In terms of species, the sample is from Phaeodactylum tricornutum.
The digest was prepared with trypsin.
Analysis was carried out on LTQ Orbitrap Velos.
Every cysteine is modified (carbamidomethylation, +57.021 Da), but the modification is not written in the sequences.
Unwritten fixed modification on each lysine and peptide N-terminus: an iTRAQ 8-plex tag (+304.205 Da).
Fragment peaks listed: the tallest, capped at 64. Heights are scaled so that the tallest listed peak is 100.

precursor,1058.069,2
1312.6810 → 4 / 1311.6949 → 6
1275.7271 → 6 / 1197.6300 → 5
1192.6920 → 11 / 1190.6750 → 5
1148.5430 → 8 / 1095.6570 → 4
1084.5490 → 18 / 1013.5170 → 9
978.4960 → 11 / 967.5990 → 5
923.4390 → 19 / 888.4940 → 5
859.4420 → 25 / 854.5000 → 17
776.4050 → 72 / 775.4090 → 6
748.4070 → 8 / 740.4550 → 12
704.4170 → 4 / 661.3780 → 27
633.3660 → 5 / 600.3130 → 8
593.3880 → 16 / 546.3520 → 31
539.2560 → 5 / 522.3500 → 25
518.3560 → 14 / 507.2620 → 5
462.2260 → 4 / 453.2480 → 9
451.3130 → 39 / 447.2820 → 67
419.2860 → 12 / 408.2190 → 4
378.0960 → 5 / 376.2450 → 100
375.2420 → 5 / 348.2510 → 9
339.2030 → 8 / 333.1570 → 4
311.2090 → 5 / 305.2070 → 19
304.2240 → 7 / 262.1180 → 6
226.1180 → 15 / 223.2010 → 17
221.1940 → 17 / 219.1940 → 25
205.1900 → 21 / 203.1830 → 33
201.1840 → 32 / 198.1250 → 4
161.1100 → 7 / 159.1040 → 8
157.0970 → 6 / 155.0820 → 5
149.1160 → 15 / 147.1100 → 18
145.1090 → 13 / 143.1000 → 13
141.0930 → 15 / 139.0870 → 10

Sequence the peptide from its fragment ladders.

Precursor m/z 1058.069, charge 2+, neutral mass 2114.123 Da.

y series, C-terminal residue first, counted from water plus a proton (19.018):
y1 451.3130: +432.2952 = K(+304.21)
y2 522.3500: +71.0370 = A
y3 593.3880: +71.0380 = A
y4 740.4550: +147.0670 = F
y5 854.5000: +114.0450 = N
y 1192.6920: +338.1920 = residues left unassigned
The gap from the last y ion to the whole peptide (MH+) is 922.44, which corresponds to residues left unassigned

We read the b series from the N-terminus, starting from a proton (1.007):
b1 376.2450: +375.2377 = A with the terminal +304.21
b2 447.2820: +71.0370 = A
b3 546.3520: +99.0700 = V
b4 661.3780: +115.0260 = D
b5 776.4050: +115.0270 = D
b6 923.4390: +147.0340 = M(+15.99)
b 1148.5430: +225.1040 = tentatively P + Q, order unknown

Across the two ladders, b 1148.5430 to the complement of y 854.5000: 113.10 = L/I

That gives AAVDDM(+15.99)<gap 225.1040>LNFAAK; these steps do not settle the rest. Read L as L or I.

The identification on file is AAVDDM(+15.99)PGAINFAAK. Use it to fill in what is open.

PGA accounts for the 225.1040 gap (calc. 225.111).
Peptide mass: 2114.129 Da (calculated).

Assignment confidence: secure
Fragment matches: y1+ = 451.3130, y2+ = 522.3500, y3+ = 593.3880, y4+ = 740.4550, y5+ = 854.5000, y9+ = 1192.6920, b1+ = 376.2450, b2+ = 447.2820, b3+ = 546.3520, b4+ = 661.3780, b5+ = 776.4050, b6+ = 923.4390, b9+ = 1148.5430, y10-CH4SO+ = 1275.7271, b6-CH4SO+ = 859.4420, b8-CH4SO+ = 1013.5170, b9-CH4SO+ = 1084.5490, b10-CH4SO+ = 1197.6300, a1+ = 348.2510, a2+ = 419.2860, a3+ = 518.3560, a5+ = 748.4070, int(PG) = 155.0820, int(PGA) = 226.1180, int(NF) = 262.1180, int(PGAI) = 339.2030, int(DDM(+15.99)) = 378.0960, int(PGAINF) = 600.3130